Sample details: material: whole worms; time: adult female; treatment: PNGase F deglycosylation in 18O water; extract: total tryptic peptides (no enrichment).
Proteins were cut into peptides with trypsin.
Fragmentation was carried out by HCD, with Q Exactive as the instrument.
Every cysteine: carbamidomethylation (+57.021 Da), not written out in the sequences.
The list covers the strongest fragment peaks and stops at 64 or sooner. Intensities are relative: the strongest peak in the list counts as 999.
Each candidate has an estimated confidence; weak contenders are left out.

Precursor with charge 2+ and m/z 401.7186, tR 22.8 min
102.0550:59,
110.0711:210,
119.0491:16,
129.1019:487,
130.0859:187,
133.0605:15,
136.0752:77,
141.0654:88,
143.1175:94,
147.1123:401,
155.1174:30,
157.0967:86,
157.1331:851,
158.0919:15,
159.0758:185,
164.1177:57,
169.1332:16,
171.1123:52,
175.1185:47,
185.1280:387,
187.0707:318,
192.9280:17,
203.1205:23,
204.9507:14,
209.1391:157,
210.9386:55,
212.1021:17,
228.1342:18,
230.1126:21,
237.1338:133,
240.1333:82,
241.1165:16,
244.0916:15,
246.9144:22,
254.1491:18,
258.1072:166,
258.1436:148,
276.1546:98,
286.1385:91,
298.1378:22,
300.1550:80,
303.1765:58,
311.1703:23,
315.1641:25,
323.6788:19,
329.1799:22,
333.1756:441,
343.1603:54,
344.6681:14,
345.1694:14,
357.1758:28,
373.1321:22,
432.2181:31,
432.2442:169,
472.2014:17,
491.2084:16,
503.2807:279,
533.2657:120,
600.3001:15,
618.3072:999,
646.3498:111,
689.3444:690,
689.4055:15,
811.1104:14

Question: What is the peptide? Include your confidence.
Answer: LADAVGEK [0.99]

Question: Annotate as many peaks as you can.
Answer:
102.0550	immonium E
129.1019	y1-H2O
130.0859	y1-NH3
143.1175	int(AV-CO)
147.1123	y1
157.0967	int(VG)
157.1331	a2
159.0758	int(AD-CO)
171.1123	int(AV)
185.1280	b2
187.0707	int(AD)
228.1342	int(AVG)
258.1072	int(ADA)
258.1436	y2-H2O
276.1546	y2
286.1385	int(DAV)
300.1550	b3
315.1641	y3-H2O
333.1756	y3
343.1603	int(DAVG)
357.1758	int(ADAV)
432.2442	y4
503.2807	y5
600.3001	y6-H2O
618.3072	y6
689.3444	y7

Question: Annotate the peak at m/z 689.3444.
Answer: m/z 689.3444 is assigned as y7, that is, the last 7 residues (ADAVGEK), charge 1+.

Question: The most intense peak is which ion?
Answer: The peak at m/z 618.3072 is the ion y6, which here means the last 6 residues (DAVGEK), charge 1+.

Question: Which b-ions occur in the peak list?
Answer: b2 and b3.